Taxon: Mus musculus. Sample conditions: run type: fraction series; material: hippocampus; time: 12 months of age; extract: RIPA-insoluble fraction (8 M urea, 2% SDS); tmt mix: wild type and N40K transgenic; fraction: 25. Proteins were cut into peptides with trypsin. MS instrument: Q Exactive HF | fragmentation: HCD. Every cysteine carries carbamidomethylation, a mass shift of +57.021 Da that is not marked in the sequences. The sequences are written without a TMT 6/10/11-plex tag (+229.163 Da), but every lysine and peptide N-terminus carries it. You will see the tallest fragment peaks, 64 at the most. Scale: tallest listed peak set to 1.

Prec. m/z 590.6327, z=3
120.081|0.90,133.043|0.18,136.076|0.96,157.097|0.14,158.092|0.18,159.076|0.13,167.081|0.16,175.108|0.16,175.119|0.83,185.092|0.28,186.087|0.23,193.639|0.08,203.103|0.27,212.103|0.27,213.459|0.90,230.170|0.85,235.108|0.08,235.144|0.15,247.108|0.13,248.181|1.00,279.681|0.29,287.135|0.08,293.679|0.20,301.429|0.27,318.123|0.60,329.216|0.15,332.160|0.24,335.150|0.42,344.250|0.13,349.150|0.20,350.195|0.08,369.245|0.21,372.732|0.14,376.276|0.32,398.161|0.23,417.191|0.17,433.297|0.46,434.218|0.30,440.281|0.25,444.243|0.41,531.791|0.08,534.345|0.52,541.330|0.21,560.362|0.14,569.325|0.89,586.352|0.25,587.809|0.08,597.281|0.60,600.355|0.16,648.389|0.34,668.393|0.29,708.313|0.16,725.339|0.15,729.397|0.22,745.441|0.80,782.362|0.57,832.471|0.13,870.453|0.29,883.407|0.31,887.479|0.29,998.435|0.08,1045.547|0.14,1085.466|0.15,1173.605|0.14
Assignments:
- 175.119: y1 +R
- 335.150: y2 +C
- 434.218: y3 +V
- 597.281: y4 +Y
- 725.339: y5 +Q
- 782.362: y6 +G
- 883.407: y7 +T
- 998.435: y8 +D
- 1085.466: y9 +S
- 193.639: b1++ +R
- 586.352: b3 +AE
- 293.679: b3++
- 887.479: b6 +VSD
- 444.243: b6++
- 1045.547: b8 +TG
- 1173.605: b9 +Q
- 158.092: y1-NH3
- 318.123: y2-NH3
- 417.191: y3-NH3
- 708.313: y5-NH3
- 440.281: b2-NH3
- 569.325: b3-NH3
- 668.393: b4-NH3
- 870.453: b6-NH3
- 159.076: int. TG
- 186.087: int. GQ
- 287.135: int. TGQ
- 349.150: int. GQY
- 133.043: immonium C(cam)
- 136.076: immonium Y
- 230.170: whole tag
Top hit: RAEVSDTGQYVCR (99%)
Modifications: only the fixed ones; Formula: C70[13C]4H121N22[15N]O25S; Explained intensity: 52%; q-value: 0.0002; Precursor neutral mass: 1768.876 Da; Stretches of unproven order: A2-E3